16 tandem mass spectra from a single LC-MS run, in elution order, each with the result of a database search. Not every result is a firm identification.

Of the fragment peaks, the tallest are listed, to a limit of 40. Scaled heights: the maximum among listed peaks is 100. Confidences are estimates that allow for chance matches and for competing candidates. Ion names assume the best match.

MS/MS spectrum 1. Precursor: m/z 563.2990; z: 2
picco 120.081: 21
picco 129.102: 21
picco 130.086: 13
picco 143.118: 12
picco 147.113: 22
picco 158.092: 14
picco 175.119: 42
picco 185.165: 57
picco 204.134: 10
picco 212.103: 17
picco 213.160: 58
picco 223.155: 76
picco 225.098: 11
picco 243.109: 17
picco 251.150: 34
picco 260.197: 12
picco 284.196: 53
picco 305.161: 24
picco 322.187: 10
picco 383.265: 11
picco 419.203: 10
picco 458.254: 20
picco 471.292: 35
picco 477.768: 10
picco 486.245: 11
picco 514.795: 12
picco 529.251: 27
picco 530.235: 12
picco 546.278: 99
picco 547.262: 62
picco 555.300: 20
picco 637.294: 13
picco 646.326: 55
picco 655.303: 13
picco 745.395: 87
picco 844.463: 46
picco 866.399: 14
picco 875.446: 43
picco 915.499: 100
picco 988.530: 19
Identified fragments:
mz,ion
147.113,y1
260.197,y2
471.292,y4
875.446,y8
988.530,y9
251.150,b2
655.303,b6
866.399,b8
129.102,y1-H2O
130.086,y1-NH3
637.294,b6-H2O
223.155,a2
Proposed sequence: HIDTSTPNLK [99%]
Modified residues: none | Mass error: +0.8 ppm | Share of listed intensity explained: 25% | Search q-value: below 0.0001

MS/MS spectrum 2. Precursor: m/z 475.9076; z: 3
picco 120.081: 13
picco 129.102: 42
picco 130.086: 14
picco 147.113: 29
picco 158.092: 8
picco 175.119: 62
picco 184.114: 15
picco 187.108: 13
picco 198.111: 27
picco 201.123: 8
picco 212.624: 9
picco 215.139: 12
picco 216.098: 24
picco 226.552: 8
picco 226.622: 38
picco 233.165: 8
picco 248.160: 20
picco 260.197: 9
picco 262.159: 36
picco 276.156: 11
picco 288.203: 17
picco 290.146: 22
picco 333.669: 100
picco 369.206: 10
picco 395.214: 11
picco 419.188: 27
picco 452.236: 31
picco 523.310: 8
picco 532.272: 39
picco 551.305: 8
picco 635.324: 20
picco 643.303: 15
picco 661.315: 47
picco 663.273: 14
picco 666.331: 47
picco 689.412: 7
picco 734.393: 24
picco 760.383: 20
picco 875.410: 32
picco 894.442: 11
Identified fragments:
mz,ion
175.119,y1
290.146,y2
419.188,y3
532.272,y4
661.315,y5
760.383,y6
875.410,y7
395.214,b3
198.111,b3 2+
452.236,b4
226.622,b4 2+
551.305,b5
276.156,b5 2+
666.331,b6
333.669,b6 2+
894.442,b8
158.092,y1-NH3
643.303,y5-H2O
523.310,a5
Proposed sequence: RTHGVDVEIEDR [99%]
Modified residues: none | Mass error: +0.1 ppm | Share of listed intensity explained: 62% | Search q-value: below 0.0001

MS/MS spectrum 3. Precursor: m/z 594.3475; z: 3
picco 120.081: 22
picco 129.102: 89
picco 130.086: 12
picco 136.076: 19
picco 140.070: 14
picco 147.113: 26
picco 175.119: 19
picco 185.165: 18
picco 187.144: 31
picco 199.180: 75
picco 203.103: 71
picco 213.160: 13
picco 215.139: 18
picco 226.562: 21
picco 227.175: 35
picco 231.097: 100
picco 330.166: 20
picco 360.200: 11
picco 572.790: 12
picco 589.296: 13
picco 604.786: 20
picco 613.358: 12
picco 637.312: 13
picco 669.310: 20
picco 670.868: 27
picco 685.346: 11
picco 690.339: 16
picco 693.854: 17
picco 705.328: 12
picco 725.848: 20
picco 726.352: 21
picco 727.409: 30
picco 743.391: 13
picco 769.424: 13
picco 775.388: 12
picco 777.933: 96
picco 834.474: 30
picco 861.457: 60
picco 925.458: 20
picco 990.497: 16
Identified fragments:
mz,ion
147.113,y1
613.358,y11 2+
670.868,y12 2+
727.409,y13 2+
777.933,y14 2+
834.474,y15 2+
227.175,b2
129.102,y1-H2O
130.086,y1-NH3
769.424,y14-NH3 2+
199.180,a2
330.166,int. TID
Proposed sequence: ILTIDQLRPTPGSNKK [90%]
Modified residues: none | Mass error: -0.0 ppm | Share of listed intensity explained: 42% | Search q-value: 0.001

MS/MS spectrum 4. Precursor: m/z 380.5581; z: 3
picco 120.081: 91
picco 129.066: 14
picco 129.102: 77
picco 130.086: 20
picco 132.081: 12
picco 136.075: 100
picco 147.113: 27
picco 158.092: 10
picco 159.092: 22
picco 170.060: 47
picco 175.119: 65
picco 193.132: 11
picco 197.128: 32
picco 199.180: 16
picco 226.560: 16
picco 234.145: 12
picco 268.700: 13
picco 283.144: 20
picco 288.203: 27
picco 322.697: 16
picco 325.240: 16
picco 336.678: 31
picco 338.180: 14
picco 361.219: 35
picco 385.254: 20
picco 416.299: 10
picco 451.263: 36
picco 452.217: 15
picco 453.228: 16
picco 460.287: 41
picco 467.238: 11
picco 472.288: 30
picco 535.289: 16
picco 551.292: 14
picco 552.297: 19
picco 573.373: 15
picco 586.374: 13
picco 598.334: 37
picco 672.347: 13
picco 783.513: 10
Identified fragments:
mz,ion
147.113,y1
234.145,y2
535.289,y5
672.347,y6
336.678,y6 2+
129.102,y1-H2O
130.086,y1-NH3
322.697,b6-H2O 2+
Proposed sequence: QILIHGMLSK [80%]

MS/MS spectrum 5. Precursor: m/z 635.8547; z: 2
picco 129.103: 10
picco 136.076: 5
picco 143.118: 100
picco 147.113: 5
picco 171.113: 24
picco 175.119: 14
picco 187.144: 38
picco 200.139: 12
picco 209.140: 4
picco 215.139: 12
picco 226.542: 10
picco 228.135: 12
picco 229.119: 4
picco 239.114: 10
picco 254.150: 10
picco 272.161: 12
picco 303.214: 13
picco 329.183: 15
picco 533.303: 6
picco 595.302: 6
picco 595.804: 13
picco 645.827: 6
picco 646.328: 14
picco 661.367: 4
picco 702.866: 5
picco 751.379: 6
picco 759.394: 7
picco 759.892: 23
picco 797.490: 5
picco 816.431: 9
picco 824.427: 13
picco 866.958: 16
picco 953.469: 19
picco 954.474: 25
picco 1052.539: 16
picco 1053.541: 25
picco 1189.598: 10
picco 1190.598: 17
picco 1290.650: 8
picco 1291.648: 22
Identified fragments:
mz,ion
147.113,y1
797.490,y8
229.119,b2
954.474,b10
129.103,y1-H2O
Proposed sequence: VETGSPAQLAGIK [55%]

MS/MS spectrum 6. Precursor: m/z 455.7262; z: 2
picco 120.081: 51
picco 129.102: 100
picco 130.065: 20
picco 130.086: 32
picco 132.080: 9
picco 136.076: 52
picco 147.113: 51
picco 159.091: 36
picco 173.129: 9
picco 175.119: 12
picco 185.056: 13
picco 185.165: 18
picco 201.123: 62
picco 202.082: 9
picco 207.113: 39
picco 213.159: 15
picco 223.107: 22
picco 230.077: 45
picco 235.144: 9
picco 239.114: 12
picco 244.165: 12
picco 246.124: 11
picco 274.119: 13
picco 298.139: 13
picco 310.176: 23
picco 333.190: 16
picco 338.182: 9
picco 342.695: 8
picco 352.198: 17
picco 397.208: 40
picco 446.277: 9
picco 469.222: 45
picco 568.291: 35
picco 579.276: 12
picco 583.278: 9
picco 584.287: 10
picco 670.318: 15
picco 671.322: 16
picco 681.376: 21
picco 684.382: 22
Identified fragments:
mz,ion
469.222,y3
568.291,y4
681.376,y5
230.077,b2
202.082,a2
136.076,imm Y
Proposed sequence: DNLVYRM [90%]
Modified residues: none | Mass error: +0.0 ppm | Share of listed intensity explained: 21% | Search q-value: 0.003

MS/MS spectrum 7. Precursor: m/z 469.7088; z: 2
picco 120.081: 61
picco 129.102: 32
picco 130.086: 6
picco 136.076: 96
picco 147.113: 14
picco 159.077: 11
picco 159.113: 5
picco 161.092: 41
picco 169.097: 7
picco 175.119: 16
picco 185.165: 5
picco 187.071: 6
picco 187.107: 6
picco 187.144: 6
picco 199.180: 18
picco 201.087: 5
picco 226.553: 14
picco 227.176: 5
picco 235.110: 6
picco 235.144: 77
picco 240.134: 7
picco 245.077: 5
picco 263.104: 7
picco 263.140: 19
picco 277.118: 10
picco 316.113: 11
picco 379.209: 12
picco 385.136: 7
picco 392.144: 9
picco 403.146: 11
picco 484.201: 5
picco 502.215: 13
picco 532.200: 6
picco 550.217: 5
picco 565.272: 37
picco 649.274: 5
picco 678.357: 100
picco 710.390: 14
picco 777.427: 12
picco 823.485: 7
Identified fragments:
mz,ion
161.092,y2
187.107,b2
502.215,b5
649.274,b6
169.097,b2-H2O
240.134,b3-H2O
484.201,b5-H2O
159.113,a2
316.113,int. AED
392.144,int. EDF
403.146,int. SAED
120.081,imm F
Proposed sequence: VSAEDFEAA [80%]

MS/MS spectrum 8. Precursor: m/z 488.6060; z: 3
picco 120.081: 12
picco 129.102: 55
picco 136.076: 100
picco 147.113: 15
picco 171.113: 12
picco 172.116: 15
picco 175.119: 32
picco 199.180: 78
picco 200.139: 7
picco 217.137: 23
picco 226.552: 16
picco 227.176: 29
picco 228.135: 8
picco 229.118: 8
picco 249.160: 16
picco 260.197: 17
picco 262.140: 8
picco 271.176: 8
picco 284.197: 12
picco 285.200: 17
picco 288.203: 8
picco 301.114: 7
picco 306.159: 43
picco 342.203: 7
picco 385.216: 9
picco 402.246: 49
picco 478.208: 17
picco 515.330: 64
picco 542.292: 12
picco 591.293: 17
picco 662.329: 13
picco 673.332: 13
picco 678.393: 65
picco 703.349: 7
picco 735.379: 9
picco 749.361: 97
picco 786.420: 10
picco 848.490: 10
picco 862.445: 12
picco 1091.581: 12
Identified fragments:
mz,ion
175.119,y1
288.203,y2
402.246,y3
515.330,y4
678.393,y5
1091.581,y9
673.332,b6
786.420,b7
271.176,y2-NH3
385.216,y3-NH3
217.137,a2
171.113,int. GL
200.139,int. IN-CO
228.135,int. IN
301.114,int. NEG
136.076,imm Y
Proposed sequence: MLKNEGLYINIR [99%]
Modified residues: none | Mass error: -0.3 ppm | Share of listed intensity explained: 44% | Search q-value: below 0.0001

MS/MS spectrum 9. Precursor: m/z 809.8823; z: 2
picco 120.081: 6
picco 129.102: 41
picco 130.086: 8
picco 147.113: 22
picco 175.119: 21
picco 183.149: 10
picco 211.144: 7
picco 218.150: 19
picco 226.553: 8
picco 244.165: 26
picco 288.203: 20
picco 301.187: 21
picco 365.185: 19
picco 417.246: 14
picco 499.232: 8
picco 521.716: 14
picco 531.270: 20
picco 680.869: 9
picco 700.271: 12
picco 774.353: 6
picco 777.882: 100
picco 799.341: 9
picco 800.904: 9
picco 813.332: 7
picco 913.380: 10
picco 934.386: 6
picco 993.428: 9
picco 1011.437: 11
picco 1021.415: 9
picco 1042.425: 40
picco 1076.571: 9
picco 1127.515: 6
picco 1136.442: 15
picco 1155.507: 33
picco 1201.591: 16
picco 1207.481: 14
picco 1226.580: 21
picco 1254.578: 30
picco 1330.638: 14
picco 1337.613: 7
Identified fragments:
mz,ion
147.113,y1
218.150,y2
365.185,y3
700.271,b6
799.341,b7
913.380,b8
1042.425,b9
521.716,b9 2+
1155.507,b10
1254.578,b11
129.102,y1-H2O
130.086,y1-NH3
301.187,y3-CH4SO
1337.613,b12-CH4SO
1127.515,a10
1226.580,a11
777.882,p-CH4SO 2+
Proposed sequence: C[Pyro-carbamidomethyl]PSRTDVNELVM[Oxidation]AK [70%]

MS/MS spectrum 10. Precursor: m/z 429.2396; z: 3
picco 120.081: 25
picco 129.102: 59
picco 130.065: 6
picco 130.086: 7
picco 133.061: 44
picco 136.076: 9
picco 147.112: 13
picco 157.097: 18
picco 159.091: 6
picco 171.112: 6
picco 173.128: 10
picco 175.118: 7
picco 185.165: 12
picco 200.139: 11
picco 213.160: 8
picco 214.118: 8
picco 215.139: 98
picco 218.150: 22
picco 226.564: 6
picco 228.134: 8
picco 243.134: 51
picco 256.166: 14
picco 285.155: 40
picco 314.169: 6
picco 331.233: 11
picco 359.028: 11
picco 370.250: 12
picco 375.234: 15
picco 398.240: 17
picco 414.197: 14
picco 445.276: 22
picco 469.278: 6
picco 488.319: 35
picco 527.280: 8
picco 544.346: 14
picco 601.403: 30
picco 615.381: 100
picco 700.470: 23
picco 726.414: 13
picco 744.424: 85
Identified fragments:
mz,ion
133.061,y1
214.118,y2-H2O
120.081,imm F
159.091,imm W
Proposed sequence: KIFAHGWLTVN [60%]

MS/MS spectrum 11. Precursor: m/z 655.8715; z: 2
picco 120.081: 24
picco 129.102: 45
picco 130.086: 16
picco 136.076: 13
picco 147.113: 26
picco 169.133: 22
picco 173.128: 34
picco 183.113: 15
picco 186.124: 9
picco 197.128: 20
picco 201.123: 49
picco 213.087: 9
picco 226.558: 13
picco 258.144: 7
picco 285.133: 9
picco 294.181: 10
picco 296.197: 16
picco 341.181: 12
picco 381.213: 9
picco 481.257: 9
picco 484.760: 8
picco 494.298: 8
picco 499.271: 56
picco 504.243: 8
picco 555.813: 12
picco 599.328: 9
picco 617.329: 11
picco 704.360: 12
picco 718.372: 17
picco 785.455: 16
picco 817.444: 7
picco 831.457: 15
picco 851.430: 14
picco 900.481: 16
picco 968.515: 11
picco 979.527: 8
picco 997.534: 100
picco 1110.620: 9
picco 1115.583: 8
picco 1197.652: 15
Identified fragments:
mz,ion
147.113,y1
294.181,y2
381.213,y3
494.298,y4
785.455,y6
900.481,y7
997.534,y8
499.271,y8 2+
1110.620,y9
555.813,y9 2+
1197.652,y10
599.328,y10 2+
201.123,b2
817.444,b7
129.102,y1-H2O
130.086,y1-NH3
979.527,y8-H2O
183.113,b2-H2O
296.197,b3-H2O
173.128,a2
213.087,int. PD
341.181,int. PDK
504.243,int. PDKY
617.329,int. PDKYL
704.360,int. PDKYLS
120.081,imm F
136.076,imm Y
Proposed sequence: ISLPDKYLSFK [99%]
Modified residues: none | Mass error: +0.2 ppm | Share of listed intensity explained: 78% | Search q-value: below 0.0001

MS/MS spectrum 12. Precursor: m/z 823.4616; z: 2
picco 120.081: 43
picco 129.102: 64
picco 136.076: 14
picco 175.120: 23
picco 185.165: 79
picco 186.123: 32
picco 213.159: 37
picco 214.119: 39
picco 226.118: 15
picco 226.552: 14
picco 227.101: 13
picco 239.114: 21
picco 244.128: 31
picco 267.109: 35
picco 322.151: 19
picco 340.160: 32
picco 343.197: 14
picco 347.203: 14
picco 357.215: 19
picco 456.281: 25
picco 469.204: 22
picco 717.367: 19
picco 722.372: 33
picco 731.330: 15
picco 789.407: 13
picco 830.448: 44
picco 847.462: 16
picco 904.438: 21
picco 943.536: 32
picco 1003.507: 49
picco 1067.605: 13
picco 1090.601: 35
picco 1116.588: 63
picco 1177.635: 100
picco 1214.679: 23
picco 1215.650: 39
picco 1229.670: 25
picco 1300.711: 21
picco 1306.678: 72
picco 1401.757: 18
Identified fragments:
mz,ion
213.159,b2
357.215,b4
456.281,b5
1067.605,b11
1214.679,b12
185.165,a2
120.081,imm F
Proposed sequence: VISGVLKPGDTFVNVT [70%]

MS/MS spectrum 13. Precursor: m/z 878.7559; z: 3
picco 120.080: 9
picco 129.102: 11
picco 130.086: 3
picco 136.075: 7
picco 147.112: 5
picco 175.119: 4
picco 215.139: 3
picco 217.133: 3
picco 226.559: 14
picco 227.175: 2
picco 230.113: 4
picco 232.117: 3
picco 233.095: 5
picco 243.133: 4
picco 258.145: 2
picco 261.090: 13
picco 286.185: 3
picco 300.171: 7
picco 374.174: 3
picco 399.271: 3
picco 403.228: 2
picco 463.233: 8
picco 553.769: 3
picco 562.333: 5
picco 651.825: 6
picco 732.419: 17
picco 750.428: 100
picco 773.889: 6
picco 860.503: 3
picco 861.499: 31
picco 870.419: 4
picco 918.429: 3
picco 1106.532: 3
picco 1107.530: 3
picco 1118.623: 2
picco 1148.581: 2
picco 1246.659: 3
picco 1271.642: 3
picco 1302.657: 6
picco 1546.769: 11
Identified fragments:
mz,ion
147.112,y1
1106.532,y9
553.769,y9 2+
1302.657,y11
651.825,y11 2+
1546.769,y13
773.889,y13 2+
261.090,b2
374.174,b3
129.102,y1-H2O
130.086,y1-NH3
258.145,y2-H2O
233.095,a2
120.080,imm F
136.075,imm Y
1107.530,y9 iso1
Proposed sequence: MEIEENTQIPFPVHVC[Carbamidomethyl]TGYLEK [90%]
Modified residues: carbamidomethylation on C16 | Mass error: -1.8 ppm | Share of listed intensity explained: 29% | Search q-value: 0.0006

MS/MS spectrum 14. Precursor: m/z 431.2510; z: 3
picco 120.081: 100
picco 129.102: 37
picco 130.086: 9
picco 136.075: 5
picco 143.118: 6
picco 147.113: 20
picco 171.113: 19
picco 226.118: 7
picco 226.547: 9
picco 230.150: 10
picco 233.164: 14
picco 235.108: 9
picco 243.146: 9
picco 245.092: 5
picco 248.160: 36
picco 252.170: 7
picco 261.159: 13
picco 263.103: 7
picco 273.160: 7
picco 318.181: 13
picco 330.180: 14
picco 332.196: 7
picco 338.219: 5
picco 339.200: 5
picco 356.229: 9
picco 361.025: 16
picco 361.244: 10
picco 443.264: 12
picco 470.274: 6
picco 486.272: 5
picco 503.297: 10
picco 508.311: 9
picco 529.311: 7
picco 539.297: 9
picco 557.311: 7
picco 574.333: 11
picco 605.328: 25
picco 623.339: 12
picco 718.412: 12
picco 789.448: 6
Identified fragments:
mz,ion
147.113,y1
248.160,y2
361.244,y3
508.311,y4
605.328,y5
718.412,y6
789.448,y7
243.146,b2
356.229,b3
503.297,b4
574.333,b5
129.102,y1-H2O
130.086,y1-NH3
230.150,y2-H2O
226.118,b2-NH3
338.219,b3-H2O
339.200,b3-NH3
486.272,b4-NH3
557.311,b5-NH3
233.164,int. LF-CO
245.092,int. D[Dehydrated]F
261.159,int. LF
332.196,int. LFA
120.081,imm F
Proposed sequence: NKLFALD[Dehydrated]FLTK [80%]

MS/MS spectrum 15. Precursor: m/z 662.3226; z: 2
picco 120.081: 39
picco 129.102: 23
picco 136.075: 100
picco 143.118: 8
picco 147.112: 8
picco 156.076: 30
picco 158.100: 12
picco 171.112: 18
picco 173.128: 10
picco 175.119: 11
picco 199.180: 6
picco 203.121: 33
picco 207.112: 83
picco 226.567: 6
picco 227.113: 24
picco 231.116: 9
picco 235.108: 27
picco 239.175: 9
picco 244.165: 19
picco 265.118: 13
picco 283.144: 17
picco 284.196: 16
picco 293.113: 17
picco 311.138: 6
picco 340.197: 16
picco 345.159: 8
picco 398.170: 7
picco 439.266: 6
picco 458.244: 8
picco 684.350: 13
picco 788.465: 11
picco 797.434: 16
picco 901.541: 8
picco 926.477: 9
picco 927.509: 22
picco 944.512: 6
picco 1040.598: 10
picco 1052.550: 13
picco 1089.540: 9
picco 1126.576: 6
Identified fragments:
mz,ion
156.076,y1
227.113,y2
340.197,y3
439.266,y4
684.350,y6
797.434,y7
926.477,y8
1089.540,y9
235.108,b2
398.170,b3
207.112,a2
203.121,int. MV-CO
231.116,int. MV
265.118,int. YE-CO
283.144,int. FY-CO
284.196,int. VIA
293.113,int. YE
311.138,int. FY
345.159,int. NMV
458.244,int. LNMV
120.081,imm F
136.075,imm Y
Proposed sequence: SFYELNMVIAH [99%]
Modified residues: none | Mass error: -1.7 ppm | Share of listed intensity explained: 71% | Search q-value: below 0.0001

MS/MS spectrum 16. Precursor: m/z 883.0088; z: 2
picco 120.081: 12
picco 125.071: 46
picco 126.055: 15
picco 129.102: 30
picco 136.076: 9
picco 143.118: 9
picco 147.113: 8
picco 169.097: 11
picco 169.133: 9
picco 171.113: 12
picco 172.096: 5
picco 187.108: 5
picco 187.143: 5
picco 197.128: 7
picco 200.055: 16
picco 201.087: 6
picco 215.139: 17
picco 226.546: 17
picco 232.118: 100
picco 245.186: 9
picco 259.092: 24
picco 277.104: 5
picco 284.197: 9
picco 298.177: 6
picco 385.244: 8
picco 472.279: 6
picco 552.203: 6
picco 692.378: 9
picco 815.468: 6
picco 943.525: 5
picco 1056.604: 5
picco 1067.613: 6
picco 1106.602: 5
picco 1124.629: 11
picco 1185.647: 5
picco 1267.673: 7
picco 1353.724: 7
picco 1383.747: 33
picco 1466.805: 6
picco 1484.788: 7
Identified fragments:
mz,ion
245.186,y2
215.139,b2
1067.613,b10
1124.629,b11
197.128,b2-H2O
298.177,b3-H2O
1106.602,b11-H2O
187.143,a2
Proposed sequence: ITTVKPQGLEGPVAELL [90%]
Modified residues: none | Mass error: -0.1 ppm | Share of listed intensity explained: 13% | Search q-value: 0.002

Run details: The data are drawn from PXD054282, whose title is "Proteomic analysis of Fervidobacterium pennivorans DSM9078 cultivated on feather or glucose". The sample material stems from Fervidobacterium pennivorans DSM 9078. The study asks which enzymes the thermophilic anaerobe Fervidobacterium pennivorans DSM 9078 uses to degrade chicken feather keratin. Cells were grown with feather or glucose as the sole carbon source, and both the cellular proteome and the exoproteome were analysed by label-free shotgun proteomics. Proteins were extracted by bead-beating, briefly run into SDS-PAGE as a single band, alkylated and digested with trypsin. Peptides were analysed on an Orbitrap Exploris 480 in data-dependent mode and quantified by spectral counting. The sample: strain: DSM 9078; genome: CP003260. Enzymatic digestion was performed using trypsin. Mass spectrometer: Orbitrap Exploris 480.